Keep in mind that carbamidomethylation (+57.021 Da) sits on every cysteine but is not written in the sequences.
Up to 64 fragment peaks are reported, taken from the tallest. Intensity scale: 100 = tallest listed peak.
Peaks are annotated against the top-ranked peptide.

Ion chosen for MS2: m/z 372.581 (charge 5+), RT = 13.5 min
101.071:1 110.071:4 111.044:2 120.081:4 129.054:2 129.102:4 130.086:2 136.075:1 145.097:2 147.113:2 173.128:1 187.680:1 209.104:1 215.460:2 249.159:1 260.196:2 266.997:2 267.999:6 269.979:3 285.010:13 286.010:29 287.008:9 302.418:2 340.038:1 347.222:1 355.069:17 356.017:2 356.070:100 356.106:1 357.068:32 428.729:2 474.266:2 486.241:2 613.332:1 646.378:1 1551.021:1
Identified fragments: 110.071: imm. H; 120.081: imm. F; 129.102: y1-H2O; 130.086: y1-NH3; 145.097: a2; 147.113: y1; 260.196: y2; 347.222: y3; 428.729: y7²⁺; 486.241: y8²⁺; 613.332: y5
Sequence: TAAHCFTVDDKEHSIK (prob. 90%)
Chemical formula: C79H123N23O27S | Calculated mass: 1857.8679 Da | Bond coverage: 6 of 15 | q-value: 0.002 | Measured neutral mass: 1857.869 Da | Specificity: one end was not made by the enzyme | Order not fixed by the main ion series: T1-V8, D10-K11, E12-H13

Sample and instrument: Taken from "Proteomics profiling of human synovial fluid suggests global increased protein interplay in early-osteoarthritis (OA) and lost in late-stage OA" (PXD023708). The origin of the sample is Homo sapiens. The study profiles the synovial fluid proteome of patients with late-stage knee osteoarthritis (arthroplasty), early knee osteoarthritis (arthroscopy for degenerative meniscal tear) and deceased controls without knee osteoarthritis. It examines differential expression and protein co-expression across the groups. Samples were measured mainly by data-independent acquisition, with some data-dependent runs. Sample conditions: material: synovial fluid; clinical group: knee osteoarthritis. The protease used was trypsin. For these measurements the instrument was Q Exactive HF-X and fragmentation was done by HCD.